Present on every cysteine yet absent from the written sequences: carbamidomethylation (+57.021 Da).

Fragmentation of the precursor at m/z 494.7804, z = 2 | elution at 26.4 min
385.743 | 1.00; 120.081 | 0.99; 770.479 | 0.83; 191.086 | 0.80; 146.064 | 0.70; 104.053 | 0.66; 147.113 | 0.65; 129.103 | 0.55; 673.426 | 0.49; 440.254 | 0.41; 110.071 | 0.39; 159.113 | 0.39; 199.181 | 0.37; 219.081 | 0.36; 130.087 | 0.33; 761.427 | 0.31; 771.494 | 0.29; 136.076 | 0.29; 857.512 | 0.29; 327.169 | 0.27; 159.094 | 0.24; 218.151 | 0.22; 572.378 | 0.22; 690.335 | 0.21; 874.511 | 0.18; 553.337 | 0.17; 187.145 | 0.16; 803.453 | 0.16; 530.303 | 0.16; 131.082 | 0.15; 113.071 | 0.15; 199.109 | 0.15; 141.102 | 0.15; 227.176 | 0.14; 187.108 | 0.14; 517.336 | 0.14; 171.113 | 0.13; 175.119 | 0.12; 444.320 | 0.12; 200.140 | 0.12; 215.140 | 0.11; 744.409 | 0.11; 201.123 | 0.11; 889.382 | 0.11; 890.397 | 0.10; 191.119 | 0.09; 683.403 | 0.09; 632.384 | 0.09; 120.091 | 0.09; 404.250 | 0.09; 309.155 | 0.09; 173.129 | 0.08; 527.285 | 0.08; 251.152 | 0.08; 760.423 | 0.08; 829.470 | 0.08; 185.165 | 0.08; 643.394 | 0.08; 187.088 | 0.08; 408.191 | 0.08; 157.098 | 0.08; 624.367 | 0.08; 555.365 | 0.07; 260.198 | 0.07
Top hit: MSPTQLIAK
How sure: 0.99
Modified residues: none
Formula: C43H77N11O13S
Cleavages seen: 7 of 8
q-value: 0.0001
Observed mass: 987.546 Da
Fragment ions: [(104.053, "M immonium"), (129.103, "y1-H2O"), (130.087, "y1-NH3"), (147.113, "y1"), (191.086, "a2"), (200.140, "y2-H2O"), (201.123, "y2-NH3"), (218.151, "y2"), (219.081, "b2"), (309.155, "PTQ-H2O internal"), (327.169, "PTQ internal"), (385.743, "y7++"), (440.254, "PTQL internal"), (444.320, "y4"), (553.337, "PTQLI internal"), (572.378, "y5"), (673.426, "y6"), (770.479, "y7"), (857.512, "y8")]

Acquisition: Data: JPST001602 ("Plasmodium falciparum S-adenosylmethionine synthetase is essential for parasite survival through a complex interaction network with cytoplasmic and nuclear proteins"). Conditions of this sample: organism: Plasmodium falciparum; strain: NF54; extract: streptavidin pull-down of biotinylated proteins; method: nanoLC-MS/MS Orbitrap Exploris 480 DDA positive mode. Protein cleavage by trypsin. Fragmentation type: HCD.